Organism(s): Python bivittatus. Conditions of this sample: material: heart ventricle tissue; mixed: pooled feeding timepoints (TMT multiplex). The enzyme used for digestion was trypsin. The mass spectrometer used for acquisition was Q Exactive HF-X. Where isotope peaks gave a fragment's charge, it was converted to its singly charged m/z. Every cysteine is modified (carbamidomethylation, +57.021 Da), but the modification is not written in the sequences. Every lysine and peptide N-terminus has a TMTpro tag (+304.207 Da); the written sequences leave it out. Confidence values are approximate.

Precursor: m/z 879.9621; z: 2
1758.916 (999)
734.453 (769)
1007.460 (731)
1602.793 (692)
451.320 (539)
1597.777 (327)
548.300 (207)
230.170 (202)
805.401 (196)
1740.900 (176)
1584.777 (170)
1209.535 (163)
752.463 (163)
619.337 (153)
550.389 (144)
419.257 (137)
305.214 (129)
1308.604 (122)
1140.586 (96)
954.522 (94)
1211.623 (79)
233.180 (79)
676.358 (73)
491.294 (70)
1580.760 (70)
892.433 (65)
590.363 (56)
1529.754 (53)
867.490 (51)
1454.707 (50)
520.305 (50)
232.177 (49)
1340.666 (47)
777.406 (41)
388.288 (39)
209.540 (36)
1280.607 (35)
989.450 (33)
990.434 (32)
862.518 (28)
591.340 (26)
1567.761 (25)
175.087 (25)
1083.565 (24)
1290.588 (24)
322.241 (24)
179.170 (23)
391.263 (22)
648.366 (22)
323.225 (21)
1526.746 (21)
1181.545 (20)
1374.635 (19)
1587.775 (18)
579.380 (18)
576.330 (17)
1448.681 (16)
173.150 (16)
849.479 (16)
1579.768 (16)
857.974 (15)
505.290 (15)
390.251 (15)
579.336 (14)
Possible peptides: {"NEAGESDW(+15.99)VK": "strong"}
Molecular formula: C64[13C]14H121N15[15N]4O26 | Theoretical neutral mass: 1757.9081 Da | Protein match: Titin (TTN, A0A9F5I8Y1) | Species: Python bivittatus | Residues the ladder does not order: none
Fragment annotation:
  305.214 cleaved tag
  391.263 a(1)
  419.257 b(1)
  451.320 y(1)
  520.305 a(2)
  548.300 b(2)
  550.389 y(2)
  591.340 a(3)
  619.337 b(3)
  648.366 a(4)
  676.358 b(4)
  734.453 y(3)-H2O
  752.463 y(3)
  777.406 a(5)
  805.401 b(5)
  849.479 y(4)-H2O
  867.490 y(4)
  892.433 b(6)
  954.522 y(5)
  989.450 b(7)-H2O
  990.434 b(7)-NH3
  1007.460 b(7)
  1083.565 y(6)
  1140.586 y(7)
  1181.545 a(8)
  1209.535 b(8)
  1211.623 y(8)
  1280.607 a(9)
  1290.588 b(9)-H2O
  1308.604 b(9)
  1340.666 y(9)
  1758.916 parent